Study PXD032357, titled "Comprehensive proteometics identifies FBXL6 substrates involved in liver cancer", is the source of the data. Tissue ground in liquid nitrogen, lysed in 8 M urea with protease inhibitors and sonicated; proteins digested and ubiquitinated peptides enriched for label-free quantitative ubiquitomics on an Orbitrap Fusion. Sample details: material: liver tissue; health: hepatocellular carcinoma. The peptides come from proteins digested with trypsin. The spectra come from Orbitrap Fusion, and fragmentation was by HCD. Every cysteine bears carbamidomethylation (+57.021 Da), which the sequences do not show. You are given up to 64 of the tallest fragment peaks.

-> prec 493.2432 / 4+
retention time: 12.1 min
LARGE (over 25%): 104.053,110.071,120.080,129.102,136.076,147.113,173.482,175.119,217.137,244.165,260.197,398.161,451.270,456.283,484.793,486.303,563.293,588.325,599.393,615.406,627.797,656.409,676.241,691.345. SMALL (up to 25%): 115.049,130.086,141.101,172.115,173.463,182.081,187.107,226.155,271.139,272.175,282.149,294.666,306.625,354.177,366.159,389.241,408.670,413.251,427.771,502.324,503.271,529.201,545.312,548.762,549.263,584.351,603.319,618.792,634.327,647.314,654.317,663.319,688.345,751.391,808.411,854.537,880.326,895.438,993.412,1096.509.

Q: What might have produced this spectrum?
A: MLGTK[+114.0429]AGTGGSSGYHYLR 0.99

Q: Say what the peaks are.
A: M immonium (104.053); H immonium (110.071); Y immonium (136.076); y1 (175.119); a2 (217.137); y4++ (294.666); y3 (451.270); y10++ (548.762); y10++ 13C (549.263); y4 (588.325); y12-H2O++ (618.792); y12++ (627.797); y13-H2O++ (654.317); y13++ (663.319); y5 (751.391); y6 (808.411); y7 (895.438); y10 (1096.509)

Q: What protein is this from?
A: Tryptophan 2,3-dioxygenase (Tdo2, P48776), residues 335 to 352.

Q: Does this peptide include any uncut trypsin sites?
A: Missed sites: 0.